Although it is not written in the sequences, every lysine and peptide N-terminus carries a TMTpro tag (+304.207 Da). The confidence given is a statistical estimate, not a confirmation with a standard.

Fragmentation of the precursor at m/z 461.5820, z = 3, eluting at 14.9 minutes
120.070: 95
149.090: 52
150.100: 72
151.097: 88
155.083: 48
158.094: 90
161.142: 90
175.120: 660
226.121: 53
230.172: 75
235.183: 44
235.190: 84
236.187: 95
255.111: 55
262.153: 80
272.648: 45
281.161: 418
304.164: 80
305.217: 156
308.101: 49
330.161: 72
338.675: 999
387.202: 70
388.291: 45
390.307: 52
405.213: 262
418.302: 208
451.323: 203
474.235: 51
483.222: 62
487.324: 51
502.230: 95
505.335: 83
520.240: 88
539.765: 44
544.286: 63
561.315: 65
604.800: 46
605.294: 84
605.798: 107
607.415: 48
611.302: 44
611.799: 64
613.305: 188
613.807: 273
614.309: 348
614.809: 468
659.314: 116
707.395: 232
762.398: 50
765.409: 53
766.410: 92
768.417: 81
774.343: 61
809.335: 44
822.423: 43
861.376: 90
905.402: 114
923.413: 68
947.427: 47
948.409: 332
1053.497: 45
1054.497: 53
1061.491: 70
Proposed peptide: LSSDDRTER
Probability: 99%
Molecular formula: C49[13C]7H96N16[15N]2O22
Bonds covered: 7 of 8
Organism: Mus musculus
Observed mass: 1381.724 Da
Fragment annotation: y1-NH3 = 158.094, y1 = 175.120, y4-NH3(2+) = 272.648, y4(2+) = 281.161, y2 = 304.164, tag ion = 305.217, y5-NH3(2+) = 330.161, y5(2+) = 338.675, y3-H2O = 387.202, a1 = 390.307, y3 = 405.213, b1 = 418.302, y8(2+) = 483.222, b2-H2O = 487.324, internal DRTE = 502.230, b2 = 505.335, y4-NH3 = 544.286, y4 = 561.315, y5-NH3 = 659.314, b4 = 707.395, y6-NH3 = 774.343, b5 = 822.423, y7-NH3 = 861.376, y8-H2O = 947.427, y8-NH3 = 948.409

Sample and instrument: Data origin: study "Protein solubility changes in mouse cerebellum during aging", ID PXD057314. The biological source of the sample is Mus musculus. Sample details: run type: fraction series; material: cerebellum; fraction: 42. Digestion: trypsin. Instrument used: Orbitrap Exploris 480. Fragmentation used: HCD.